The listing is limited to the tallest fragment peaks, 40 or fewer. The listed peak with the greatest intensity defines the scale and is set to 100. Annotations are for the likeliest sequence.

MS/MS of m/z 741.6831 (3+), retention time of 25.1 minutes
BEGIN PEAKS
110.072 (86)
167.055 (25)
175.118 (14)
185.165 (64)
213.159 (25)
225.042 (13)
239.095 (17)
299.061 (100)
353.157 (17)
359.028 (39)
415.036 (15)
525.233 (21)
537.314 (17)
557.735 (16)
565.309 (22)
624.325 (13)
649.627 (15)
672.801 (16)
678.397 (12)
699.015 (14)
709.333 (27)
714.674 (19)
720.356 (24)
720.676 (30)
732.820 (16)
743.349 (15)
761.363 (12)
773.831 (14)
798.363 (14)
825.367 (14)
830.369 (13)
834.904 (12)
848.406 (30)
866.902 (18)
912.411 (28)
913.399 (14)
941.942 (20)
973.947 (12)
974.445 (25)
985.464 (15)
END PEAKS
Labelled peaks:
175.118  y1
213.159  b2
565.309  b5
678.397  b6
624.325  b11^2+
825.367  y6-CH4SO
185.165  a2
537.314  a5
353.157  internal TNH
110.072  imm H
Ranked matches:
* VLTNHIHTGHHSSM[+15.9949]FWM[+15.9949]R [0.90]
Theoretical neutral mass: 2222.0262 Da; Cleavages seen: 5 of 17; Protein match: Protein arginine N-methyltransferase 5 (PRMT5, O14744); Position in protein: 137-154; Protein's organism: Homo sapiens

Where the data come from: The biological material was derived from Homo sapiens. Recorded for this sample: treatment: untreated. The protease here was trypsin. Spectra from Orbitrap Exploris 240, fragmentation method HCD.